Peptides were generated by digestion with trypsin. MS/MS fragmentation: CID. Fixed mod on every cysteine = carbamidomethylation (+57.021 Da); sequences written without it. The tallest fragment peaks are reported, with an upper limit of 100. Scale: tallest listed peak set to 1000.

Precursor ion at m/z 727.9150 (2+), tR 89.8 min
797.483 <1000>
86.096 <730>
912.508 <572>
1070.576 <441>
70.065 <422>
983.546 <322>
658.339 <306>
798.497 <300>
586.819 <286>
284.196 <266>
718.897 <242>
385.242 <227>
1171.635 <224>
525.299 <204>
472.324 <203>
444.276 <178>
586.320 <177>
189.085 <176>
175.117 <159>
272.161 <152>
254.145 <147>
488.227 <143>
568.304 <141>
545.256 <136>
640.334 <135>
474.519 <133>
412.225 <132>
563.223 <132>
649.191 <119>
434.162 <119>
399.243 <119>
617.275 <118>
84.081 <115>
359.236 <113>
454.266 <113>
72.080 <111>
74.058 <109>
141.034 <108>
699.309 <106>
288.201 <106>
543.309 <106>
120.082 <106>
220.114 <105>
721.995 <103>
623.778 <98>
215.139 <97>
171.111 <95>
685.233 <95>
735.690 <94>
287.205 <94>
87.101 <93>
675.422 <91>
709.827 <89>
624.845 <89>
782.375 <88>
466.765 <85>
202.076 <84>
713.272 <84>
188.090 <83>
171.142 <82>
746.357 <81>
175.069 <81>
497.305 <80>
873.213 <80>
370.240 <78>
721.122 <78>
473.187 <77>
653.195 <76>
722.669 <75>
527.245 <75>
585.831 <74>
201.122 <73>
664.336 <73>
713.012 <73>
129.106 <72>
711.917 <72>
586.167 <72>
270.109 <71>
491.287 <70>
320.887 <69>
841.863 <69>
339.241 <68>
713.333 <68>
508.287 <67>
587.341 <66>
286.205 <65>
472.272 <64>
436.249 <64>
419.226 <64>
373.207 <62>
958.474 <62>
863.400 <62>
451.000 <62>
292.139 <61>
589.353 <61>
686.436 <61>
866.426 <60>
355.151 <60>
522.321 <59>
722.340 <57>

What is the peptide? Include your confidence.
LGLTSADPLDIAIR (0.99)

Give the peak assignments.
70.065 [imm P], 86.096 [imm L/I], 171.111 [b2], 175.117 [y1], 189.085 [int(TS)], 215.139 [int(LT)], 272.161 [int(GLT)], 284.196 [b3], 288.201 [y2], 359.236 [y3], 373.207 [int(LTSA)], 385.242 [b4], 399.243 [y7++], 444.276 [a5], 454.266 [b5-H2O], 472.272 [b5], 472.324 [y4], 525.299 [b6-H2O], 543.309 [b6], 586.320 [y11++], 587.341 [y5], 640.334 [b7-H2O], 658.339 [b7], 718.897 [p-H2O++], 797.483 [y7], 912.508 [y8], 983.546 [y9], 1070.576 [y10], 1171.635 [y11]

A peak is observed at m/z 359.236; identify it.
Identity of m/z 359.236: y3 - the last 3 residues (AIR), charge 1+.

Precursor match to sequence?
By calculation the m/z is 727.9143, which means an error of +1.0 ppm.

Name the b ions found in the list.
b2, b3, b4, b5, b6 and b7.

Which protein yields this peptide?
Protein translocase subunit SecY (secY, I3R7N6), residues 352 to 365.